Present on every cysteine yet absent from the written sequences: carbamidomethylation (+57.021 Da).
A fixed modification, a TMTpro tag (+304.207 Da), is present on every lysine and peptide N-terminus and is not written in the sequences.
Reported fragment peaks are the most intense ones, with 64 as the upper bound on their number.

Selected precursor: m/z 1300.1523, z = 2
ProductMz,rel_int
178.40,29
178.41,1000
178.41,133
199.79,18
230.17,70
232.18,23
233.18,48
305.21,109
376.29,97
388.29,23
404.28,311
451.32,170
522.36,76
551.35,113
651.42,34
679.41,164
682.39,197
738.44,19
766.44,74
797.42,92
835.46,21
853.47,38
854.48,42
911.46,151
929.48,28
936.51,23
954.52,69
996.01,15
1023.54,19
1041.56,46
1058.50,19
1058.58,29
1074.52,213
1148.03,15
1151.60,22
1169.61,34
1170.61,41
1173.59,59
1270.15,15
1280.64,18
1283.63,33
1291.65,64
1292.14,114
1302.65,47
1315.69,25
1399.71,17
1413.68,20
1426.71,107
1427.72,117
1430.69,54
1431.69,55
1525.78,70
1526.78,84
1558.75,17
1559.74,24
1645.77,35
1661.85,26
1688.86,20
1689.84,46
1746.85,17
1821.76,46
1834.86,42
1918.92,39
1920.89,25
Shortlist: {"VFQSSTSQEQVYNDCAK": "99%"}
PTMs: only the fixed ones
Formula: C99[13C]14H177N25[15N]4O38S
Precursor error: +0.7 ppm
Protein's organism: Homo sapiens
Residues the ladder does not order: E9-Q10
Interpreted peaks: 451.32 is y1, 522.36 is y2, 682.39 is y3, 797.42 is y4, 911.46 is y5, 1074.52 is y6, 1173.59 is y7, 1430.69 is y9, 1558.75 is y10, 1645.77 is y11, 1920.89 is y14, 404.28 is b1, 551.35 is b2, 679.41 is b3, 766.44 is b4, 853.47 is b5, 954.52 is b6, 1041.56 is b7, 1169.61 is b8, 1426.71 is b10, 1525.78 is b11, 1688.86 is b12, 1283.63 is y8-H2O, 1413.68 is y9-NH3, 835.46 is b5-H2O, 936.51 is b6-H2O, 1023.54 is b7-H2O, 1151.60 is b8-H2O, 1280.64 is b9-H2O, 376.29 is a1, 651.42 is a3, 738.44 is a4, 1291.65 is precursor-NH3 2+, 305.21 is tag ion, 854.48 is b5 M+1, 1170.61 is b8 M+1, 1292.14 is precursor-NH3 2+ M+1, 1427.72 is b10 M+1, 1431.69 is y9 M+1, 1526.78 is b11 M+1, 1559.74 is y10 M+1

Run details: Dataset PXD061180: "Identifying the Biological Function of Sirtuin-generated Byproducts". Source species: Homo sapiens. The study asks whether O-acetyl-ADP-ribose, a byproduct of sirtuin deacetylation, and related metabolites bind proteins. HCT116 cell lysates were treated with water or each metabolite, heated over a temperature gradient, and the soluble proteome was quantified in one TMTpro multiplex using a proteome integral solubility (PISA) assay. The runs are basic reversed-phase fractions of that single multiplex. Conditions of this sample: strain: HCT116; material: cell lysate; extract: soluble fraction after 48-58 °C heat gradient; multiplexed treatments: water control, O-acetyl-ADP-ribose, ADP-ribose, nicotinamide, NAD, AMP (1 mM each). Digestion was done with trypsin. Instrument: Orbitrap Fusion Lumos (fragmentation by HCD).